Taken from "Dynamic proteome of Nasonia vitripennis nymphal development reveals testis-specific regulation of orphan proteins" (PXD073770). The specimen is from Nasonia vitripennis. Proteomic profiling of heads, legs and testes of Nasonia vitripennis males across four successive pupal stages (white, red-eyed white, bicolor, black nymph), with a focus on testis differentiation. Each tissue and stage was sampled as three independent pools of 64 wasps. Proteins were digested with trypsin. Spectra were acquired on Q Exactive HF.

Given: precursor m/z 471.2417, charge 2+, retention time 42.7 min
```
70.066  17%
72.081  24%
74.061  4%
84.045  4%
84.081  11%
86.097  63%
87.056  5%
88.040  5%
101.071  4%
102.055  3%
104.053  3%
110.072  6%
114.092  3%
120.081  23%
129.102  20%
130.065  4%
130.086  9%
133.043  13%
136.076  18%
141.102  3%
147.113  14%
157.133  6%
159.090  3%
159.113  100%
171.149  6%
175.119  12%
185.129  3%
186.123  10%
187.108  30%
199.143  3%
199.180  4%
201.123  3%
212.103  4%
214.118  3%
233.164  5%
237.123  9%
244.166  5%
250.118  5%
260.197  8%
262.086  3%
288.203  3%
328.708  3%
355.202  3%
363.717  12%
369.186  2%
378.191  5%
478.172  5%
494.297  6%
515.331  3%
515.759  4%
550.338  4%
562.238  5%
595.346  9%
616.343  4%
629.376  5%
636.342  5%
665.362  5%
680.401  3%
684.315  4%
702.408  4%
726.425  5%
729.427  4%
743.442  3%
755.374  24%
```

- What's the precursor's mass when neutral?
  The expression (m/z − 1.00728) × 2 evaluates to 940.469 Da.

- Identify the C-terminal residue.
  Lysine, K.

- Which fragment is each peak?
  147.113 y1+ +K, 260.197 y2+ +L, 494.297 y4+ +SF, 595.346 y5+ +T, 755.374 y6+ +C[Carbamidomethyl], 378.191 y6++, 187.108 b2+ +SV, 129.102 y1-H2O+, 130.086 y1-NH3+, 369.186 y6-H2O++, 159.113 a2+, 262.086 int C[Carbamidomethyl]T, 72.081 Imm-V, 74.061 Imm-T, 84.081 Imm-K-NH3, 86.097 Imm-L/I, 120.081 Imm-F, 133.043 Imm-C(cam)

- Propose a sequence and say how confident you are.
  {"SVC[Carbamidomethyl]TSFLK": "99%"}

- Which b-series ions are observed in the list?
  b2.

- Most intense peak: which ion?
  At m/z 159.113: a2+, corresponding to the first 2 residues (SV), charge 1+, minus CO.

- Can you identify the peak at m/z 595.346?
  The signal at m/z 595.346 is annotated y5+: the last 5 residues (TSFLK), charge 1+.